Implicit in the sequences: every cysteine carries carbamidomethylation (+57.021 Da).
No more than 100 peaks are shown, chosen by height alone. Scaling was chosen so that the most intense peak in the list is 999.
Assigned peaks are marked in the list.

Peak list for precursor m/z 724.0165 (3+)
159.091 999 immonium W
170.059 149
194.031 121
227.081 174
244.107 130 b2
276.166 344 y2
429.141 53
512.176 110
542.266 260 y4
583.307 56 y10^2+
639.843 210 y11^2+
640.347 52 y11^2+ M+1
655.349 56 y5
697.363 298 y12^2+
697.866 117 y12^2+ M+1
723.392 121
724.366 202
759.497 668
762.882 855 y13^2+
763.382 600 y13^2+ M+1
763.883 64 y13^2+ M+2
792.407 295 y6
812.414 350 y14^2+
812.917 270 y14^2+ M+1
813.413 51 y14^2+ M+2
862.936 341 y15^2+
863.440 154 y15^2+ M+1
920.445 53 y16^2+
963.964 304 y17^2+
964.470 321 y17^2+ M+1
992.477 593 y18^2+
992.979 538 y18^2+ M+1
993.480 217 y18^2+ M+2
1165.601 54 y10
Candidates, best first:
- WGSDTVMDLSTGKHIHETR - very high
Modifications: none
Molecular formula: C92H144N28O31S
Monoisotopic mass: 2169.0273 Da
Error: +0.2 ppm
Cleavages seen: 13 of 18
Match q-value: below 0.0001
Protein match: Phosphomethylpyrimidine synthase (thiC, Q88DA5)
Protein positions: 255-273
Taxon: Pseudomonas putida

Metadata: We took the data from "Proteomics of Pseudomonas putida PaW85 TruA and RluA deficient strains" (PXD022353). organism=Pseudomonas putida KT2440. Recorded for this sample: strain: PaW85 (KT2440 isogenic); material: whole cells; genotype: wild type; medium: M9 glucose + casamino acids; time: mid-log phase. Proteins were proteolysed with trypsin. Analysis was carried out on LTQ Orbitrap XL.